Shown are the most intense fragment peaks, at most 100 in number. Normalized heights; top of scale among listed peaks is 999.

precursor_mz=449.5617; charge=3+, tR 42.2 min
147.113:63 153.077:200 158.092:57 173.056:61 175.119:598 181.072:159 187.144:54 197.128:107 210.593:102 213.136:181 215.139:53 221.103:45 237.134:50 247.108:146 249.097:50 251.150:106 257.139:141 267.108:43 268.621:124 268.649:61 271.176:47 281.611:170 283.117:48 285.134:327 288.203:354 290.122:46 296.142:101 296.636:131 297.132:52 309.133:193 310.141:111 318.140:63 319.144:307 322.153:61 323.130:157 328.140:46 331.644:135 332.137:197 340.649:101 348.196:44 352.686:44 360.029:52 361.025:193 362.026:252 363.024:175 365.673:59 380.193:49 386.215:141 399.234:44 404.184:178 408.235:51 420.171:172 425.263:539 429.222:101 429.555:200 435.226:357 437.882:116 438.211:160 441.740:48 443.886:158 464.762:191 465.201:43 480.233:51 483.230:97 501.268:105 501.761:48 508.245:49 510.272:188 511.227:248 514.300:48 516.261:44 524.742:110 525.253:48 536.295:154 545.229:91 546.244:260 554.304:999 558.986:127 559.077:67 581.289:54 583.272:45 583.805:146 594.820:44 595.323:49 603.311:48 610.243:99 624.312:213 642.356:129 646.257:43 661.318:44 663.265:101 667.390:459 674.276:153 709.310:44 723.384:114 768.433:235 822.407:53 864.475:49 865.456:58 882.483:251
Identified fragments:
ion	m/z
y1 +R	175.119
y2 +L	288.203
y3 +H	425.263
y3(2+)	213.136
y4 +E	554.304
y5 +L	667.390
y6 +T	768.433
y7 +N	882.483
y7(2+)	441.740
y8(2+) +H	510.272
y9(2+) +F	583.805
b1 +(carb)-H	181.072
b2 +F	328.140
b3 +H	465.201
b4(2+) +N	290.122
b5(2+) +T	340.649
y1-NH3	158.092
y2-NH3	271.176
y3-NH3	408.235
y4-H2O	536.295
y4-H2O(2+)	268.649
y7-H2O	864.475
y7-NH3	865.456
y8-H2O(2+)	501.268
y8-NH3(2+)	501.761
b4-NH3(2+)	281.611
b5-NH3	663.265
b5-H2O(2+)	331.644
b5-NH3(2+)	332.137
a1	153.077
precursor-NH3(3+)	443.886
int. TL-CO	187.144
int. TL-H2O	197.128
int. TL	215.139
int. EH-H2O	249.097
int. HL	251.150
int. FH-CO	257.139
int. EH	267.108
int. FH	285.134
int. LEH	380.193
Shortlist:
- (carb)-HFHNTLEHLR, 99%
Modifications: carbamylation on the N-terminus
Chemical formula: C59H87N21O16
Calculated mass: 1345.6640 Da
Precursor mass error: -0.5 ppm
From protein: Vacuolar protein sorting-associated protein 35 (VPS35, Q96QK1)
Protein's organism: Homo sapiens

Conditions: Derived from Homo sapiens. Digestion was done with trypsin. Frag. method: HCD.